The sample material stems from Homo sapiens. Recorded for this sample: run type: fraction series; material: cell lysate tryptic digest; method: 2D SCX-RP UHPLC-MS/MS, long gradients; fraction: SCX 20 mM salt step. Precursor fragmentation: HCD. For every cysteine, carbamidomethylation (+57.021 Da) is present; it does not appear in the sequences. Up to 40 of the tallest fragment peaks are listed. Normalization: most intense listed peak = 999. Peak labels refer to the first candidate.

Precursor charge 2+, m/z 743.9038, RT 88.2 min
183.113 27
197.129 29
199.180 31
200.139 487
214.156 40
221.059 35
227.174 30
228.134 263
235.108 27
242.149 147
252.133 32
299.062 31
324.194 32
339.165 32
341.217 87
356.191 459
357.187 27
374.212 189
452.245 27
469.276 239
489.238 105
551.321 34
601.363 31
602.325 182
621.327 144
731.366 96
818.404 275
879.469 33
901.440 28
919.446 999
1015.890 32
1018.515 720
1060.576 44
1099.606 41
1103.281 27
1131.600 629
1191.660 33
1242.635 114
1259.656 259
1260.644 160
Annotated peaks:
y3+: 374.212
y4+: 489.238
y5+: 602.325
y6+: 731.366
y7+: 818.404
y8+: 919.446
y9+: 1018.515
y10+: 1131.600
y11+: 1259.656
b2+: 228.134
b3+: 356.191
b4+: 469.276
y3-NH3+: 357.187
y8-H2O+: 901.440
y11-NH3+: 1242.635
y11-H2O++: 621.327
b3-NH3+: 339.165
b4-NH3+: 452.245
b5-NH3+: 551.321
a2+: 200.139
internal IQ-CO: 214.156
internal IQ: 242.149
internal QLV: 341.217
Putative IDs:
1. NIQLVTSQ[Deamidated]IDAQR (0.99)
PTMs: deamidation on Q8
Chemical formula: C62H107N19O23
Theoretical neutral mass: 1485.7787 Da
From protein: THO complex subunit 4 (ALYREF, Q86V81)
Location: 177-189